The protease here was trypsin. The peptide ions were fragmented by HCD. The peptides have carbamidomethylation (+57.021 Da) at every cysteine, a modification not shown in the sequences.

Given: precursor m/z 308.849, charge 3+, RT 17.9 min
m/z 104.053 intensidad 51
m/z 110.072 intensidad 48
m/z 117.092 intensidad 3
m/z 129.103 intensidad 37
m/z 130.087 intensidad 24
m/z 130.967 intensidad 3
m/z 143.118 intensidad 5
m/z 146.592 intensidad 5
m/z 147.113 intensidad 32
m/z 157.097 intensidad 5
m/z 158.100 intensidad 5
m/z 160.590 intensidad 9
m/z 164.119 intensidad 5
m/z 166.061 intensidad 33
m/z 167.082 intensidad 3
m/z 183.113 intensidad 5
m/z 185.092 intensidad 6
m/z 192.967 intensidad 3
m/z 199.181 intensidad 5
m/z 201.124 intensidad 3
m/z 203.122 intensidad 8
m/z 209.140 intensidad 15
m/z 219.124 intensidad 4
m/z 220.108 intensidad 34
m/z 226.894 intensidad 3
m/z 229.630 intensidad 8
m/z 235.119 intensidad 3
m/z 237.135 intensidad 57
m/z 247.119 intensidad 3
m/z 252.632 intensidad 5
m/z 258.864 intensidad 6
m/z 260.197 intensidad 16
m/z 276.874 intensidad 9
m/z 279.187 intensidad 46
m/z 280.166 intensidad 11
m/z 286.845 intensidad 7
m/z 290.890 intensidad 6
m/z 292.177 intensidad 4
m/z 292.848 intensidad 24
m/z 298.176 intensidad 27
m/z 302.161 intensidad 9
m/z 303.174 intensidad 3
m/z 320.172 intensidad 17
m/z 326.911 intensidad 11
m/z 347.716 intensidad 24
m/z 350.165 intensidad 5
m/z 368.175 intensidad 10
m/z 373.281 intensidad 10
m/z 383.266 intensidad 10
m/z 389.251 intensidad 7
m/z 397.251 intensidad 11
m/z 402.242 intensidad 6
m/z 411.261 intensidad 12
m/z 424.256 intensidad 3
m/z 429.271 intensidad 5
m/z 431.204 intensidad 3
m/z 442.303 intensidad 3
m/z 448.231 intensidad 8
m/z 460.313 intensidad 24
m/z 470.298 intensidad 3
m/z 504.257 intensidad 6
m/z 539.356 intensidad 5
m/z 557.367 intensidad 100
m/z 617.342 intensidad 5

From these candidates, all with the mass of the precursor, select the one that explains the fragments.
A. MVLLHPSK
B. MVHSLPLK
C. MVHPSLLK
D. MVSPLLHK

It's C: MVHPSLLK. The matched b and y ions number 3 for A, 7 for B, 9 for C and 3 for D.

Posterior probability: 0.99
Fragment ions: y1 +K = 147.113 | y2 +L = 260.197 | y3 +L = 373.281 | y4 +S = 460.313 | y5 +P = 557.367 | y5++ = 279.187 | y6++ +H = 347.716 | y7++ +V = 397.251 | b3 +MVH = 368.175 | y1-H2O = 129.103 | y1-NH3 = 130.087 | y4-H2O = 442.303 | y5-H2O = 539.356 | b3-H2O = 350.165 | a2 = 203.122 | prec-NH3+++ = 303.174 | int. PS-CO = 157.097 | int. PS-H2O = 167.082 | int. SL-H2O = 183.113 | int. PS = 185.092 | int. SL = 201.124 | int. VH-CO = 209.140 | int. HP = 235.119 | int. VH = 237.135 | int. PSL-H2O = 280.166 | int. PSL = 298.176 | int. PSLL = 411.261 | immonium M = 104.053 | immonium H = 110.072